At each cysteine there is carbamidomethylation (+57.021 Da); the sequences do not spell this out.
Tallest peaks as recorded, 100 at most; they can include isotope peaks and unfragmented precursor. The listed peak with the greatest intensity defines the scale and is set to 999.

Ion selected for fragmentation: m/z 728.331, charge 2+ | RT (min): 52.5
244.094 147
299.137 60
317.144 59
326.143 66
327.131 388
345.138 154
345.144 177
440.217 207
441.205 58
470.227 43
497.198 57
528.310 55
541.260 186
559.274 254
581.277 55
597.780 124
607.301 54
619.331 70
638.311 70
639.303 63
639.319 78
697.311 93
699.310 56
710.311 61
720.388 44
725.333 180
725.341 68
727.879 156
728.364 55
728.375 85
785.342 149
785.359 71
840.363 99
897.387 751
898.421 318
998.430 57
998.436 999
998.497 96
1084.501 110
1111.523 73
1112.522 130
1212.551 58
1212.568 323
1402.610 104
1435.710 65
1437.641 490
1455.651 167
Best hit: DQTLTGDSGGYWR
Est. probability: 0.99
Calculated mass: 1454.6426 Da
Share of listed intensity explained: 46%
Observed mass: 1454.647 Da
Assignments: 244.094 (b2), 317.144 (a3), 327.131 (b3-H2O), 345.138 (b3), 440.217 (b4-H2O), 441.205 (b4-NH3), 541.260 (b5-H2O), 559.274 (b5), 581.277 (y4), 597.780 (y11-H2O++), 638.311 (y5), 725.333 (y6), 840.363 (y7), 897.387 (y8), 998.430 (y9), 1111.523 (y10), 1212.568 (y11), 1455.651 (precursor)

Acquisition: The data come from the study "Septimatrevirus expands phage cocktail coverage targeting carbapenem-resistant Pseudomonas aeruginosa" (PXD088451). Septimatrevirus and Pbunavirus phages were isolated and characterized for host range against carbapenem-resistant Pseudomonas aeruginosa, cytotoxicity and cocktail stability. Proteomics was used to characterize a purified phage preparation (virion proteins); a single run is deposited. Proteins were subjected to digestion with trypsin. MS/MS acquired on timsTOF HT.